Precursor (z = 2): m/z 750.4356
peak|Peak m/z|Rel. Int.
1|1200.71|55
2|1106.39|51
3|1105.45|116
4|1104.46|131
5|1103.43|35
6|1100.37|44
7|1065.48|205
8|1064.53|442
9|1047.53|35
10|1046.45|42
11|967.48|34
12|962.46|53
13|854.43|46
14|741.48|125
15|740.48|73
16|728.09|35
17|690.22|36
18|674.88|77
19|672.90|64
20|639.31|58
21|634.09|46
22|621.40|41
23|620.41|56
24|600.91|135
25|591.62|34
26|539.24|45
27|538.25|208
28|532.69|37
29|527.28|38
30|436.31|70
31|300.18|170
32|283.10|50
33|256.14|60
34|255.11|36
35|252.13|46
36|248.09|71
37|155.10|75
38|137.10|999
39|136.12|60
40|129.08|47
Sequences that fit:
1. K[Label:13C(6)15N(2)]YK[Label:13C(6)15N(2)]PLNTTPNATK[Label:13C(6)15N(2)] (99%)
PTMs: a heavy SILAC label on K1, a heavy SILAC label on K3 and a heavy SILAC label on K13
Monoisotopic mass: 1498.8570 Da
Matched intensity: 75%
Bonds covered: 9 of 12
Marked peaks: Y immonium (136.12), y1-H2O+ (137.10), y1+ (155.10), y2+ (256.14), b2-NH3+ (283.10), b2+ (300.18), b3+ (436.31), y10++ (532.69), y5+ (538.25), y5+ isotope (539.24), y11++ (600.91), y6+ (639.31), y7+ (740.48), p-H2O++ (741.48), y8+ (854.43), b8+ (962.46), y9+ (967.48), y10-H2O+ (1046.45), y10+ (1064.53), y10+ isotope (1065.48), y11+ (1200.71)

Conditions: The sample under study is from Homo sapiens. MS/MS acquired on Orbitrap Fusion. Expect fragment mass errors of up to 0.5 m/z.